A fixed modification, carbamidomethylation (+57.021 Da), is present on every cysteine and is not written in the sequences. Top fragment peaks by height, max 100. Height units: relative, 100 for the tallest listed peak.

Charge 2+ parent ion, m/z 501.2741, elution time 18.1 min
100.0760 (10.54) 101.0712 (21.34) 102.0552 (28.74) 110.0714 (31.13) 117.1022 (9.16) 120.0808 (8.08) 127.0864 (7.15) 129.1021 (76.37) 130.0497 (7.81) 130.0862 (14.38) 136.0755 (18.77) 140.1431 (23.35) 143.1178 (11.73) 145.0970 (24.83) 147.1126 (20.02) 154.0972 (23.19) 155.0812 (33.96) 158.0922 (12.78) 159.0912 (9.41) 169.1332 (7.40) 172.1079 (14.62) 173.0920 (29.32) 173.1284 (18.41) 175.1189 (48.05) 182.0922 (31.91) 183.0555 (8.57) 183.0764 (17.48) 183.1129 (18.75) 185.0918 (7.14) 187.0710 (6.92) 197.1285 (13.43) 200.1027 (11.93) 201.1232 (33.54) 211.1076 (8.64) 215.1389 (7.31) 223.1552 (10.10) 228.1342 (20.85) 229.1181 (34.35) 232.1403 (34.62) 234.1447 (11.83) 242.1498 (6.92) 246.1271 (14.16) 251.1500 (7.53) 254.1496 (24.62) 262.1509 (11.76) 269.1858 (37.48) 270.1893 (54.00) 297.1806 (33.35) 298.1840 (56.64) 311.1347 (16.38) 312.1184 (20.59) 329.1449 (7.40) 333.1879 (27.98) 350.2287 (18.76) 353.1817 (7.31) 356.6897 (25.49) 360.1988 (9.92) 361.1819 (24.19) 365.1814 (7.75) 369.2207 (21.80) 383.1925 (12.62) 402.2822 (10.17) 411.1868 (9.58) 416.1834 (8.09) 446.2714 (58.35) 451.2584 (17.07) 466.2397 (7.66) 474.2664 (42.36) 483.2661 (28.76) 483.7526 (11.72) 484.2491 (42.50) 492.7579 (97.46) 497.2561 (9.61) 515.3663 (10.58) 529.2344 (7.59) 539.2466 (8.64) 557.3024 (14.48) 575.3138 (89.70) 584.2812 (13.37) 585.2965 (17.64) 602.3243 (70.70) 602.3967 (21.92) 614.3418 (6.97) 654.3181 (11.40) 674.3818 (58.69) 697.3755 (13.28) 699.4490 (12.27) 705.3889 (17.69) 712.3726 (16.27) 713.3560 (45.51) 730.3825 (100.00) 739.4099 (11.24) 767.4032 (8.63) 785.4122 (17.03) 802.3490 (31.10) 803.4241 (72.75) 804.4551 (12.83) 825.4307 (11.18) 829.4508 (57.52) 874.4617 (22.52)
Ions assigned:
ion	m/z
Imm-Q	101.0712
Imm-E	102.0552
a2	145.0970
b2-H2O	155.0812
y1-NH3	158.0922
b2	173.0920
y1	175.1189
y2	232.1403
b3-H2O	254.1496
y6-H2O++	356.6897
y3	361.1819
b4-NH3	383.1925
y4	474.2664
precursor-NH3++	492.7579
y5-NH3	585.2965
y5	602.3243
y6-H2O	712.3726
y6-NH3	713.3560
y6	730.3825
y7	829.4508
Interpretation: ATVQQLEGR
Confidence in the match: very high, 99%
PTMs: none; Chemical formula: C41H72N14O15; Theoretical neutral mass: 1000.5302 Da; Precursor mass error: +3.5 ppm; Share of listed intensity explained: 33%; Bond coverage: 7 of 8; From protein: Fatty acid-binding protein 5 (FABP5, Q01469); Species: Homo sapiens; Observed mass: 1000.534 Da; Residues the ladder does not order: A1-T2

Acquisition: Taxon: Homo sapiens. Recorded for this sample: material: right atrium biopsy; clinical group: mitral valve regurgitation; fraction: 2. Protease: trypsin. MS/MS on Q Exactive, fragmentation by HCD.